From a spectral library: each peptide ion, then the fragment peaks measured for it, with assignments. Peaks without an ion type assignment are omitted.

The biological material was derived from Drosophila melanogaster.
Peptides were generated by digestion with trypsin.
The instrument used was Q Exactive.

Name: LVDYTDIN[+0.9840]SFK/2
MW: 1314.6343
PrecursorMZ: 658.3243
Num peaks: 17
120.0812 5 immonium F
129.1022 18 y1-H2O
130.0863 11 y1-NH3
136.0760 14 immonium Y
147.1129 19 y1
185.1647 100 a2
213.1595 25 b2
294.1807 4 y2
328.1860 22 b3
380.1438 3 int. DYT
381.2123 30 y3
496.2386 36 y4
609.3232 34 y5
724.3444 4 y6
825.3945 25 y7
988.4520 4 y8
1103.4884 52 y9
Assignment confidence: firm, 99%

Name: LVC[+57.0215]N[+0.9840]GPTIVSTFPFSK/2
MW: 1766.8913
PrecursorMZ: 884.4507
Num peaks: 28
120.0809 5 immonium F
129.1021 11 y1-H2O
133.0430 38 immonium C(cam)
147.1126 8 y1
171.1128 5 int. PT-CO
181.0975 2 int. PT-H2O
185.1648 43 a2
199.1070 4 int. PT
213.1595 23 b2
217.1332 3 int. FP-CO
234.1450 10 y2
245.1279 3 int. FP
332.1604 3 int. PFS
333.0851 14 int. C[+57.0215]N[+0.9840]G
373.1898 20 b3
460.2513 5 y4-H2O
478.2654 81 y4
612.3398 3 y11 2+
625.3338 16 y5
726.3828 5 y6
743.3303 11 b7
813.4153 43 y7
912.4766 70 y8
1025.5615 10 y9
1223.6675 29 y11
1280.6677 7 y12
1395.6931 21 y13
1555.7546 100 y14
Assignment confidence: firm, 99%